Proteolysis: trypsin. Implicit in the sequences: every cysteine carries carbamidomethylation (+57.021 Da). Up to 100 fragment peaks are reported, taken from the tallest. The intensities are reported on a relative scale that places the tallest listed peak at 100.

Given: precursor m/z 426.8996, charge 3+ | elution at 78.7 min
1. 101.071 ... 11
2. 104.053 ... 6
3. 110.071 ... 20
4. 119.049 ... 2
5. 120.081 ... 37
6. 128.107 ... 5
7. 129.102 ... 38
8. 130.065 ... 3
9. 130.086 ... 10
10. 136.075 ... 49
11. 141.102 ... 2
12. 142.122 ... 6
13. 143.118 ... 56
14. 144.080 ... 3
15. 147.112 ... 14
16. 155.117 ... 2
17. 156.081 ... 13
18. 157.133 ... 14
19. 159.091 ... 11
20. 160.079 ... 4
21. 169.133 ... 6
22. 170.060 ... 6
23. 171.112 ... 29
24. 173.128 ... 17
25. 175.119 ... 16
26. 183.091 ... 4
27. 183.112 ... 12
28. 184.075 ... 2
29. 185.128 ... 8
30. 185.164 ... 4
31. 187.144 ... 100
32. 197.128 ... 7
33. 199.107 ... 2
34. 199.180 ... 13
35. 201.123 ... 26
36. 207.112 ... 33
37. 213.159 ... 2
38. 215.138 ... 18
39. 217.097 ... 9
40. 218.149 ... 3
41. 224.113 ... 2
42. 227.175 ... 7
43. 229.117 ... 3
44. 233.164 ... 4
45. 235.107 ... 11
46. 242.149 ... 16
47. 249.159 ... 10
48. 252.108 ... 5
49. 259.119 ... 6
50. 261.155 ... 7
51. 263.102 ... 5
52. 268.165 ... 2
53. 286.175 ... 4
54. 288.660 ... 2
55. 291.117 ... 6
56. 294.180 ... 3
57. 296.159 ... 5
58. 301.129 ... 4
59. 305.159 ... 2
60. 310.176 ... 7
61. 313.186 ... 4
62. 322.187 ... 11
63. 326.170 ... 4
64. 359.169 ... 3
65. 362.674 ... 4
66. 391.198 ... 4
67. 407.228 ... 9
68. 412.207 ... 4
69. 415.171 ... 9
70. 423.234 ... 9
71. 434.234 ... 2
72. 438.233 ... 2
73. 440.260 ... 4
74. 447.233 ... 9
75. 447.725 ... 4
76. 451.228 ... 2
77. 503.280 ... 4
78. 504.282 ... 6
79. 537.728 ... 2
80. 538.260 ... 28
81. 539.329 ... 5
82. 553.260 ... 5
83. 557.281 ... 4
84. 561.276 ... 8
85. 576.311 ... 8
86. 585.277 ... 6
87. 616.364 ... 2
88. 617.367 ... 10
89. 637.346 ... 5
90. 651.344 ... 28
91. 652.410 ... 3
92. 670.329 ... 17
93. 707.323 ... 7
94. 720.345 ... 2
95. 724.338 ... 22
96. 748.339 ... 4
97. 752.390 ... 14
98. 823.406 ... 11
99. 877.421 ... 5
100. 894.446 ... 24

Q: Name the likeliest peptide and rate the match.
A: TLAVAVYNHYK
Conf.: firm, 99%

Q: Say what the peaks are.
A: 147.112 is y1, 310.176 is y2, 447.233 is y3, 561.276 is y4, 724.338 is y5, 362.674 is y5²⁺, 823.406 is y6, 412.207 is y6²⁺, 894.446 is y7, 447.725 is y7²⁺, 215.138 is b2, 286.175 is b3, 129.102 is y1-H2O, 130.086 is y1-NH3, 877.421 is y7-NH3, 197.128 is b2-H2O, 268.165 is b3-H2O, 187.144 is a2, 242.149 is AVA internal, 415.171 is YNH internal, 110.071 is immonium H, 136.075 is immonium Y

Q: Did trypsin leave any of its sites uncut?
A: It has none.

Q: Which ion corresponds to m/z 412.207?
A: m/z 412.207: y6²⁺, the last 6 residues (VYNHYK), charge 2+.

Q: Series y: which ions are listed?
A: y1, y2, y3, y4, y5, y6 and y7.